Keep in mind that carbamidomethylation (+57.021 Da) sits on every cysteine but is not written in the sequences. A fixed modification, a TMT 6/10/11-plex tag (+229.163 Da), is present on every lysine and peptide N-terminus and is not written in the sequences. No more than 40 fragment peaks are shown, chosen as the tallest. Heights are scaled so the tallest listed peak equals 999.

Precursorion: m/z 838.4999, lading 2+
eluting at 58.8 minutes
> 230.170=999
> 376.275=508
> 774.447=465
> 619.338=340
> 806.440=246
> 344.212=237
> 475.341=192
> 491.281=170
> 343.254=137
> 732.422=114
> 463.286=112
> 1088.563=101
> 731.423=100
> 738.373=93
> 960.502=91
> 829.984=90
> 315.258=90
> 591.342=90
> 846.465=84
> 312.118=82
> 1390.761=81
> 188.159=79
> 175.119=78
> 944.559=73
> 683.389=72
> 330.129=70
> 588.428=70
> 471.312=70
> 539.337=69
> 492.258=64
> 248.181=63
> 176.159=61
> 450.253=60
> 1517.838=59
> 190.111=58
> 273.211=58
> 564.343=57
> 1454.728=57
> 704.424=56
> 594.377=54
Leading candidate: NFQINNQIVK
Assignment confidence: 99%
Also possible: none found
PTMs: only the fixed ones; Formula: C70[13C]8H128N18[15N]2O20; Calculated monoisotopic mass: 1674.9823 Da; Error: +1.8 ppm; Cleavages seen: 9 of 9
Ion assignments:
> 230.170=999 intact tag
> 376.275=508 y1
> 774.447=465 n/a
> 619.338=340 b3
> 806.440=246 n/a
> 344.212=237 b1
> 475.341=192 y2
> 491.281=170 b2
> 343.254=137 n/a
> 732.422=114 b4
> 463.286=112 a2
> 1088.563=101 b7
> 731.423=100 n/a
> 738.373=93 n/a
> 960.502=91 b6
> 829.984=90 prec-NH3++
> 315.258=90 n/a
> 591.342=90 a3
> 846.465=84 b5
> 312.118=82 n/a
> 1390.761=81 n/a
> 188.159=79 n/a
> 175.119=78 n/a
> 944.559=73 y6
> 683.389=72 n/a
> 330.129=70 n/a
> 588.428=70 y3
> 471.312=70 n/a
> 539.337=69 n/a
> 492.258=64 n/a
> 248.181=63 n/a
> 176.159=61 n/a
> 450.253=60 n/a
> 1517.838=59 n/a
> 190.111=58 n/a
> 273.211=58 n/a
> 564.343=57 n/a
> 1454.728=57 n/a
> 704.424=56 a4
> 594.377=54 n/a

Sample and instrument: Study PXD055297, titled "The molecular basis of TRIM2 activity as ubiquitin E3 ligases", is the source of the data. The study's record names Homo sapiens and Mus musculus. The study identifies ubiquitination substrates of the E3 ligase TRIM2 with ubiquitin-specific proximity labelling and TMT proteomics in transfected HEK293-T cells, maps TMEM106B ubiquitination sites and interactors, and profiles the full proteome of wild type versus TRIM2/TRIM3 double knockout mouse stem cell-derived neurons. Sample details: method: TMT isobaric labelling, high pH reversed-phase fractionation, nanoLC-MS/MS DDA; fraction: fraction 3. Enzymatic digestion was performed using trypsin. Fragmentation mode: HCD.